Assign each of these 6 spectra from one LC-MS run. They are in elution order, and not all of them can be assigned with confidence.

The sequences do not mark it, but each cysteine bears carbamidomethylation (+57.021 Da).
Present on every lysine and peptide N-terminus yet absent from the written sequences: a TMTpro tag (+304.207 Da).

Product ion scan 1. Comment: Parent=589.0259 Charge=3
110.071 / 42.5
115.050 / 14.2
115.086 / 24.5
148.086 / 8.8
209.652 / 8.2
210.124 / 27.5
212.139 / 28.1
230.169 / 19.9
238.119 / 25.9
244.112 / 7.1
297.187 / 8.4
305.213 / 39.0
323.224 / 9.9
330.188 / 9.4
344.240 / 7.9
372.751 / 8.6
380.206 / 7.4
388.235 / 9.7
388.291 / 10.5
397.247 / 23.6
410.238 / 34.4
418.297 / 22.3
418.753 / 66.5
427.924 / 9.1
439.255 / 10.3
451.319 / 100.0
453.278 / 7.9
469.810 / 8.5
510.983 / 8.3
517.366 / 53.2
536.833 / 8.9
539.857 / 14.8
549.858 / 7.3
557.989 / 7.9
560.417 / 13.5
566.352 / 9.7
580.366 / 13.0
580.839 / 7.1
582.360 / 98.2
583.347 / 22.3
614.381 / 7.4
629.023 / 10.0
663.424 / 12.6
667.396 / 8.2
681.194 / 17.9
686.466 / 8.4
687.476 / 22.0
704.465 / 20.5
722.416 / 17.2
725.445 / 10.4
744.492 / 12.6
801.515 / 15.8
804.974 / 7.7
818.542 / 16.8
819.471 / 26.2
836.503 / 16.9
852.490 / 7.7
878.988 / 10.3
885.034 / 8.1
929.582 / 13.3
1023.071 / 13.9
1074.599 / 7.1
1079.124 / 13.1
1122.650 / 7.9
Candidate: LVAVGGQ[Deamidated]PRMK - 0.75 / LVAVGGQPRMK isolated at M+1 - 0.10
Organism: Homo sapiens
Peaks accounted for under the best match: y1 +K 451.319 | y2 +M 582.360 | b1 +L 418.297 | b2 +V 517.366 | b4 +AV 687.476 | b5 +G 744.492 | b6 +G 801.515 | prec-NH3^3 583.347 | tag ion 305.213

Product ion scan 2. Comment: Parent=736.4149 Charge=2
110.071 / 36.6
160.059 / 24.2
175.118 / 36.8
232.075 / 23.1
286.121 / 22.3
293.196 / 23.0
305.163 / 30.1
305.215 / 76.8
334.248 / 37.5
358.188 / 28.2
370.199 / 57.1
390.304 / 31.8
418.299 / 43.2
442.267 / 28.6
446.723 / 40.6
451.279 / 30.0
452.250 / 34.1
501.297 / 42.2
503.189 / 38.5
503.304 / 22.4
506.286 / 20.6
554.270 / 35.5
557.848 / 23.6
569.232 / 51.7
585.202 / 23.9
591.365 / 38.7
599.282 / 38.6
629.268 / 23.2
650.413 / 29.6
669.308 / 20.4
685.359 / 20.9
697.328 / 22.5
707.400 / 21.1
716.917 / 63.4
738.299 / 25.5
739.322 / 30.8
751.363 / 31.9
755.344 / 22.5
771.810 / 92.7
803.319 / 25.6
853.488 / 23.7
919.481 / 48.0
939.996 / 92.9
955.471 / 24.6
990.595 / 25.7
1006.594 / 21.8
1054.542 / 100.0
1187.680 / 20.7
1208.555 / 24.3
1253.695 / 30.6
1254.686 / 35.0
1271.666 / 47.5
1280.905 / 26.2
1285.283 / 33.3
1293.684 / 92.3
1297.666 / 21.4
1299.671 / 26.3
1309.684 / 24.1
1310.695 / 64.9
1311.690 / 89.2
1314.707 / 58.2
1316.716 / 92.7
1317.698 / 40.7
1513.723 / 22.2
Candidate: IVLSGGSTMFR - 0.75
Peaks accounted for: y1 +R 175.118 | y4 +TMF 554.270 | y7 +GGS 755.344 | y9 +LS 955.471 | y10 +V 1054.542 | b1 +I 418.299 | y2-NH3 305.163 | a1 390.304 | tag ion 305.215

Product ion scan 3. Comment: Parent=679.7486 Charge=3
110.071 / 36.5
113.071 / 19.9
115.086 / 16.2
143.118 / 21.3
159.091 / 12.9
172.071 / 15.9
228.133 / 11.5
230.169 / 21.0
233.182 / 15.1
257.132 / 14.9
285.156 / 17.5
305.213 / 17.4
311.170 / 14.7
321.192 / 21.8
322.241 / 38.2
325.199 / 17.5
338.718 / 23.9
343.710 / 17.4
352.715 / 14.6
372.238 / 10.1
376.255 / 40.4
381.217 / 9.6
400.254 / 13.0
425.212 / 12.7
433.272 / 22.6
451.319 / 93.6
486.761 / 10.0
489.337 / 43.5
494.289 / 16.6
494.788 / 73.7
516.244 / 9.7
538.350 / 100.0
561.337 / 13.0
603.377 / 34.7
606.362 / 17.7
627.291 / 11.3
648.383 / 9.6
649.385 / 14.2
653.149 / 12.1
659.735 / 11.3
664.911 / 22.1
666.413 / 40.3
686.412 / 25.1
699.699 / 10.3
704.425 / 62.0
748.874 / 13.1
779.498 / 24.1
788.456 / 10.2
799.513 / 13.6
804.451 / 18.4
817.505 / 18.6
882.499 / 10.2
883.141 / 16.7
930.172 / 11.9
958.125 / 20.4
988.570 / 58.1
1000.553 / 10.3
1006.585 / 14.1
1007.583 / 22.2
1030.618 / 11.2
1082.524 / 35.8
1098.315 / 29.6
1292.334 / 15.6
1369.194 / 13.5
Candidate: AINTLNGLRLQSK isolated at M+1 - 0.75 / AINTLN[Deamidated]GLRLQSK - 0.10
Organism: Homo sapiens
Peaks accounted for under the best match: y1 +K 451.319 | y2 +S 538.350 | y3 +Q 666.413 | y4 +L 779.498 | b1 +A 376.255 | b2 +I 489.337 | b3 +N 603.377 | b4 +T 704.425 | b5 +L 817.505 | b7 +NG 988.570 | y3-NH3 649.385 | y3-NH3^2 325.199 | b4-H2O 686.412 | b5-H2O 799.513 | int LNG 285.156 | tag ion 305.213

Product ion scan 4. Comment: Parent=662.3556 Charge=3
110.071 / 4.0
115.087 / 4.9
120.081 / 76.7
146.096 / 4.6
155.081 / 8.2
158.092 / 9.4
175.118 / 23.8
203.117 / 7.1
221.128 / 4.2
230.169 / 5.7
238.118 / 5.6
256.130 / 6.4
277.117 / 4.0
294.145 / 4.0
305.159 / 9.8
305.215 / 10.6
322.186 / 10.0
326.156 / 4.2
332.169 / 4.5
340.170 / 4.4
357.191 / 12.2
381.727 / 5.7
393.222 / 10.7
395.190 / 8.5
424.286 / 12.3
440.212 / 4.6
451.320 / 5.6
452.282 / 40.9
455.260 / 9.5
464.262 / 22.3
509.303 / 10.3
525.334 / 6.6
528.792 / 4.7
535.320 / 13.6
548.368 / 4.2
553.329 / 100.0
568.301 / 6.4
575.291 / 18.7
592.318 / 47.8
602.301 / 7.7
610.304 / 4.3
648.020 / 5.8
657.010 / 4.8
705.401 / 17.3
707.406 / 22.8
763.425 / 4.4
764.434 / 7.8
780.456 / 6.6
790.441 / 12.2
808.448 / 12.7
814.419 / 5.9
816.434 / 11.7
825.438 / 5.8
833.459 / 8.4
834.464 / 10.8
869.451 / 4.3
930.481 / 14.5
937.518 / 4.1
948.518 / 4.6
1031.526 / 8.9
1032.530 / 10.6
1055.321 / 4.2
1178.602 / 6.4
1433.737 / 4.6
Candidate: not identified

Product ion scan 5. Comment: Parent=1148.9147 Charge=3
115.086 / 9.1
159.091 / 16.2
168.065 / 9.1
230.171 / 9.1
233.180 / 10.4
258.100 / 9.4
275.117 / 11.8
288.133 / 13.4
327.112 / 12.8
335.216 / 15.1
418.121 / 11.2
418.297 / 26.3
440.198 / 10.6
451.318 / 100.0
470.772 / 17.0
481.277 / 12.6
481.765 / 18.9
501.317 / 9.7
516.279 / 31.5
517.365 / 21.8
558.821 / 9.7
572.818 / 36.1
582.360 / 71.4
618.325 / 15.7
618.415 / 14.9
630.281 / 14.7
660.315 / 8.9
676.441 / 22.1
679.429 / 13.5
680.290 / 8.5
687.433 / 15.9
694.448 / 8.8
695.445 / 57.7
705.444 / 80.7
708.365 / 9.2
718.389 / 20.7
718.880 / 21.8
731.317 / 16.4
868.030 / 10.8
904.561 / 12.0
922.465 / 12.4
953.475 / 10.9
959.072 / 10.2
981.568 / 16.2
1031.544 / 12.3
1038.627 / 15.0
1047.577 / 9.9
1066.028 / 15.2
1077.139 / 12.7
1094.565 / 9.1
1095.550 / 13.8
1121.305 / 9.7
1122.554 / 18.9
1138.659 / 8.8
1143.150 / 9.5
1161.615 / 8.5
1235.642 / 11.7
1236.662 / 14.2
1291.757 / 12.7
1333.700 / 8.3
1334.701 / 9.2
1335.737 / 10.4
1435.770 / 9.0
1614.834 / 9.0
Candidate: LVTSPCCIVTSTYGWTAN[Deamidated]M[Oxidation]ERIMK isolated at M+1 - 0.85 / LVTSPCCIVTSTYGWTANM[Oxidation]ERIMK isolated at M+2 - 0.05
Backbone bonds with an ion: 11 of 23
Organism: Homo sapiens
Peaks accounted for under the best match: y1 +K 451.318 | y2 +M 582.360 | y3 +I 695.445 | b1 +L 418.297 | b2 +V 517.365 | b3 +T 618.415 | b4 +S 705.444 | b7 +PCC 1122.554 | b8 +I 1235.642 | b9 +V 1334.701 | b10 +T 1435.770 | b4-H2O 687.433 | a7 1094.565 | int WT 288.133 | int PCC 418.121 | int PCCIVT 731.317 | immonium W 159.091

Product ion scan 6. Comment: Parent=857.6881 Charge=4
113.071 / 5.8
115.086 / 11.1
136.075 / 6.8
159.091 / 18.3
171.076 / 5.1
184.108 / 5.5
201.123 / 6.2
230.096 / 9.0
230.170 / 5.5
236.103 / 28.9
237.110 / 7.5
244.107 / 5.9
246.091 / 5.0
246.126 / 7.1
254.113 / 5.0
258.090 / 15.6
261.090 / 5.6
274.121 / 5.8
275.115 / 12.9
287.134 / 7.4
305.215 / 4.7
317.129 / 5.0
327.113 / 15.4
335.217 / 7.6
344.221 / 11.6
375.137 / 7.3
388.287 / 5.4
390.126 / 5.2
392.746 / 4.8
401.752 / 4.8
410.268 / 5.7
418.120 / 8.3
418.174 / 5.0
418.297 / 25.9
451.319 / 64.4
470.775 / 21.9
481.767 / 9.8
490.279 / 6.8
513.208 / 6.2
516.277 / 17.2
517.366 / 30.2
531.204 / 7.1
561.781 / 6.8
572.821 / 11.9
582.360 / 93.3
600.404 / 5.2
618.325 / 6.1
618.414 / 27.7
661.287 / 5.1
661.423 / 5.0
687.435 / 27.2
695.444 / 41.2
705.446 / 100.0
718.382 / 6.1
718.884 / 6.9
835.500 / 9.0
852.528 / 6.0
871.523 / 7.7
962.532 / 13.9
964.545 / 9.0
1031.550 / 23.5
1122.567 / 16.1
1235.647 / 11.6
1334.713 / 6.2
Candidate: LVTSPCCIVTSTYGWTANMER[Deamidated]IMK - 0.90
Backbone bonds with an ion: 12 of 23
Organism: Homo sapiens
Peaks accounted for: y1 +K 451.319 | y2 +M 582.360 | y3 +I 695.444 | y4 +R[Deamidated] 852.528 | b1 +L 418.297 | b2 +V 517.366 | b3 +T 618.414 | b4 +S 705.446 | b6 +PC 962.532 | b7 +C 1122.567 | b8 +I 1235.647 | b9 +V 1334.713 | y4-NH3 835.500 | y5-NH3 964.545 | b3-H2O 600.404 | b4-H2O 687.435 | int VT 201.123 | int PC-CO 230.096 | int GW 244.107 | int NM 246.091 | int CI-CO 246.126 | int PC 258.090 | int ME 261.090 | int CI 274.121 | int ER[Deamidated] 287.134 | int ANM 317.129 | int PCC 418.120 | int MER[Deamidated] 418.174 | int PCCI 531.204 | immonium Y 136.075 | immonium W 159.091 | tag ion 305.215

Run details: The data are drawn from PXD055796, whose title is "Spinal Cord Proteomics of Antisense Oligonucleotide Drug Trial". organism=Homo sapiens. Experimental condition: run type: fraction series; material: spinal cord tissue; extract: high-pH reversed-phase peptide fraction; fraction: 25. Protein digestion was performed with trypsin. Acquisition details: instrument Orbitrap Astral, fragmentation HCD.